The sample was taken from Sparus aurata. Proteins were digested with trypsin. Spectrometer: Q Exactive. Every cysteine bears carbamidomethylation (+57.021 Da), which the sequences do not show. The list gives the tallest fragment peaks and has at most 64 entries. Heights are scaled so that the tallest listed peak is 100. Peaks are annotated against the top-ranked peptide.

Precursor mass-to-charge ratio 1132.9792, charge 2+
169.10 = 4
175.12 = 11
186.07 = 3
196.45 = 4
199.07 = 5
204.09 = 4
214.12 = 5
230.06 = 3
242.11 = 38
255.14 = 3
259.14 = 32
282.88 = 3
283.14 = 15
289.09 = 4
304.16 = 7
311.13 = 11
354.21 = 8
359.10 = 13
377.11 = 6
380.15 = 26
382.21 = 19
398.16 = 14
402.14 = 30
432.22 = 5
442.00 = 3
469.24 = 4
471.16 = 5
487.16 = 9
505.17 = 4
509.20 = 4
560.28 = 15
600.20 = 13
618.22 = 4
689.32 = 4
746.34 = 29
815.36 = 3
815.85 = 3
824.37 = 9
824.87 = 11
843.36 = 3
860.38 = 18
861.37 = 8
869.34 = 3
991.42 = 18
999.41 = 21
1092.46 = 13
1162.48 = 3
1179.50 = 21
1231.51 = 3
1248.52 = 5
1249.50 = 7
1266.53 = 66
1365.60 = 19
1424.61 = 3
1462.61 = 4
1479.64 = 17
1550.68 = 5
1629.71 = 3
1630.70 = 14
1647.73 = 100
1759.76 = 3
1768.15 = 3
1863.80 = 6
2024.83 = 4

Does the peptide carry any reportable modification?
Yes. To be listed: acetylation on the N-terminus.

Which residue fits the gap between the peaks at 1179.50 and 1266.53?
The gap equals 87.03 and corresponds to serine (S), which has a residue mass of 87.03.

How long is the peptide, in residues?
Peptide length = 20 residues.

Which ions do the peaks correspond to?
y1 +R at 175.12, y2 +E at 304.16, y3 +Q at 432.22, y4 +Q at 560.28, y5 +E at 689.32, y6 +G at 746.34, y7 +N at 860.38, y8 +M at 991.42, y9 +T at 1092.46, y10 +S at 1179.50, y11 +S at 1266.53, y12 +V at 1365.60, y13 +N at 1479.64, y14 +A at 1550.68, y15 +P at 1647.73, y15^2 at 824.37, y17 +SE at 1863.80, b2 +[+42.0106]-AQ at 242.11, b3 +C at 402.14, b5 +SE at 618.22, b9 at 999.41, y7-NH3 at 843.36, y10-NH3 at 1162.48, y11-H2O at 1248.52, y11-NH3 at 1249.50, y13-NH3 at 1462.61, y15-H2O at 1629.71, y15-NH3 at 1630.70, y15-H2O^2 at 815.36, y15-NH3^2 at 815.85, b4-H2O at 471.16, b5-H2O at 600.20, a2 at 214.12, int PA at 169.10, int PAN at 283.14, int QC at 289.09, int CSE-H2O at 359.10, int CSE at 377.11, int PANV at 382.21, int PANVS at 469.24, int QCSE at 505.17, y15^2+i at 824.87

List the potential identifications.
[+42.0106]-AQCSEPANVSSTMNGEQQER (99%)

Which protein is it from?
GDP-mannose 4,6 dehydratase (GMDS, A0A671VY07), residues 2 to 21.

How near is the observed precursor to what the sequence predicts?
The expected m/z is 1132.9790, making the error +0.2 ppm.